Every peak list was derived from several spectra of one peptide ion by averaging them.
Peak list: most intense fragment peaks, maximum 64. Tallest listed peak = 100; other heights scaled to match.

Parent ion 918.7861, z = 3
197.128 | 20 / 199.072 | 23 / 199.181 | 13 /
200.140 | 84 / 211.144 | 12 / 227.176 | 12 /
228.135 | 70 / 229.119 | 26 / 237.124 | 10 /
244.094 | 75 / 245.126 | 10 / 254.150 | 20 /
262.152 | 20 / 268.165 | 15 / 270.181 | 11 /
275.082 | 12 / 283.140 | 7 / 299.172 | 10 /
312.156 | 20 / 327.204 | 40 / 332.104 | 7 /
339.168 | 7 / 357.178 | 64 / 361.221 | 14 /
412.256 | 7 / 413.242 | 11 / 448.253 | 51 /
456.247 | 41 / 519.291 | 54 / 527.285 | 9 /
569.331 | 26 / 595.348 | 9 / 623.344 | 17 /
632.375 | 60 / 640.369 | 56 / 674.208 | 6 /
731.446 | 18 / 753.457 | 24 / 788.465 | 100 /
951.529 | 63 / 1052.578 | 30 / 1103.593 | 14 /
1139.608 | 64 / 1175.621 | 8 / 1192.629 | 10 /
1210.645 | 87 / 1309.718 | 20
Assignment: NIVELAIEAGC(cam)N(deam)C(cam)VASTYGVLASVSR
Confidence: 0.99
Molecular formula: C116H192N32O41S2 | Share of listed intensity explained: 73% | Bonds covered: 18 of 25 | Stretches of unproven order: N1-I2, E8-C13, S25-R26
Marked peaks: a2 (200.14) | b2 (228.14) | int VE (229.12) | y2-NH3 (245.13) | y2 (262.15) | int GVL (270.18) | b3 (327.20) | y3 (361.22) | int VELA (413.24) | y4 (448.25) | b4 (456.25) | y5 (519.29) | b5 (569.33) | b6-NH3 (623.34) | y6 (632.38) | b6 (640.37) | y7 (731.45) | b7 (753.46) | y8 (788.47) | y9 (951.53) | y10 (1052.58) | y11 (1139.61) | y12-H2O (1192.63) | y12 (1210.65) | y13 (1309.72)

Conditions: The sample was obtained from Escherichia coli. Fragmented by HCD.